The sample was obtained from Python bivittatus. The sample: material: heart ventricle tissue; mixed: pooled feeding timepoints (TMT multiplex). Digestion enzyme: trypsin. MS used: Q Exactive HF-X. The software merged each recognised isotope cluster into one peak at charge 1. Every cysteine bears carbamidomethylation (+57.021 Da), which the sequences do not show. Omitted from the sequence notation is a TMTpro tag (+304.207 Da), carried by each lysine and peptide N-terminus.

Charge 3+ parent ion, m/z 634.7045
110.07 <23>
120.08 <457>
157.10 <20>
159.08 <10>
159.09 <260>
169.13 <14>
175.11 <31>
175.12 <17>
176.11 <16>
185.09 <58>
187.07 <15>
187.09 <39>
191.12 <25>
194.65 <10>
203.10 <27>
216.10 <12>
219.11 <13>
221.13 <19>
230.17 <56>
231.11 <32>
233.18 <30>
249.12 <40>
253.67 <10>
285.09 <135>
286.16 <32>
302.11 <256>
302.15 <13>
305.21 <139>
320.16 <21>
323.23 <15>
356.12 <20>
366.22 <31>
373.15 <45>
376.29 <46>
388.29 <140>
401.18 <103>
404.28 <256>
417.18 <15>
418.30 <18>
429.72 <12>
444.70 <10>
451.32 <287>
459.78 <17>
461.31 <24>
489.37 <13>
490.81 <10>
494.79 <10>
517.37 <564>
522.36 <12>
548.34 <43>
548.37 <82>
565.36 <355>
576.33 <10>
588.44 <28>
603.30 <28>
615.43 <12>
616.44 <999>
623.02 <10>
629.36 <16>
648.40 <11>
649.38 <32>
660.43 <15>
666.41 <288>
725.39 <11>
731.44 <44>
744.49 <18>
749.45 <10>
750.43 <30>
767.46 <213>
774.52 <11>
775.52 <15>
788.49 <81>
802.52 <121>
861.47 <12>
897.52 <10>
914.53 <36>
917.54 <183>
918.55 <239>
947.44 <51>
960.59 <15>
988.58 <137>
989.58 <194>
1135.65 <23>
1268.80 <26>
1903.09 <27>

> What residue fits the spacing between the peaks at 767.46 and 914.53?
Difference 147.07, in line with phenylalanine (F) (residue mass 147.07).

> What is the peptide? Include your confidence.
VIVWDAFTTNK (99%)

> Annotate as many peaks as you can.
b3	616.44
b2	517.37
imm. F	120.08
y2	565.36
y3	666.41
y1	451.32
imm. W	159.09
b1	404.28
WD internal	302.11
y4	767.46
b5	917.54
intact tag	305.21
b6	988.58
b4	802.52
VWD internal	401.18
TT-H2O internal	185.09
a1	376.29
WDA internal	373.15
y2-NH3	548.34
FT internal	249.12
y5	914.53
y3-NH3	649.38
VW internal	286.16
FT-H2O internal	231.11
TT-CO internal	175.11
y4-NH3	750.43
a3	588.44
TT internal	203.10
AF-CO internal	191.12
b7	1135.65
AFT internal	320.16
FT-CO internal	221.13
DA internal	187.07
a6	960.59
AFT-H2O internal	302.15
AF internal	219.11
a2	489.37
TN internal	216.10
y3-H2O	648.40
a4	774.52
DA-CO internal	159.08
y4-H2O	749.45

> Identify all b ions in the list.
b1, b2, b3, b4, b5, b6 and b7.

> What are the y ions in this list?
y1, y2, y3, y4 and y5.